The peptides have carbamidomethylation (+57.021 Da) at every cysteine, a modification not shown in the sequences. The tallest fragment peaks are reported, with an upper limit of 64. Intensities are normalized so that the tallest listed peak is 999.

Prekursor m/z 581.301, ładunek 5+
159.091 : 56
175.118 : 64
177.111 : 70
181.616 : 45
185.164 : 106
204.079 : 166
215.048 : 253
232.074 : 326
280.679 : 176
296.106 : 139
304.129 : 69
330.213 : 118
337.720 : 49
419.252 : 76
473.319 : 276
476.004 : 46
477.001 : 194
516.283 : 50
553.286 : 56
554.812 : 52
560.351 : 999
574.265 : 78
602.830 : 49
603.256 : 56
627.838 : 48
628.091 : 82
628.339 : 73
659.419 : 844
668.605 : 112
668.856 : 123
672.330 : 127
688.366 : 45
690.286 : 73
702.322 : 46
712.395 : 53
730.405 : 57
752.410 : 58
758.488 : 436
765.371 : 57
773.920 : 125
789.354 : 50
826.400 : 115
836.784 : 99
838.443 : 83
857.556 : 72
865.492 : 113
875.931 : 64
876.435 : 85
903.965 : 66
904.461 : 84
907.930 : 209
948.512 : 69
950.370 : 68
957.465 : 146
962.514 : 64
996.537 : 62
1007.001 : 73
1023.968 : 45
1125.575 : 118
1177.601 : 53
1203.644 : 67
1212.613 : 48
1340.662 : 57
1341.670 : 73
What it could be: {"ACYGVLRYIMESGAKGCEVVVSGKLR": "high, 99%"}
Mods: only the fixed ones; Elemental formula: C125H208N36O37S3; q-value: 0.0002; Neutral mass: 2901.469 Da; Residues whose order the peaks leave open: A1-C2, G4-I9, G13-K15, G16-E18, G23-L25
Annotated peaks: 175.118 y1 | 204.079 a2 | 232.074 b2 | 280.679 y5^2+ | 330.213 y6^2+ | 473.319 y4 | 516.283 y15^3+ | 560.351 y5 | 659.419 y6 | 730.405 y14^2+ | 758.488 y7 | 773.920 y15^2+ | 836.784 y23^3+ | 838.443 y16^2+ | 857.556 y8 | 903.965 y17^2+ | 904.461 y17^2+ isotope | 1203.644 y11

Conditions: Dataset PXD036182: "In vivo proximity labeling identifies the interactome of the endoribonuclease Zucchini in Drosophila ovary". The sample was taken from Drosophila melanogaster. Conditions of this sample: material: ovary; extract: streptavidin-enriched biotinylated peptides. Enzyme: trypsin. Peptides were fragmented with HCD and the spectra were recorded on Orbitrap Eclipse.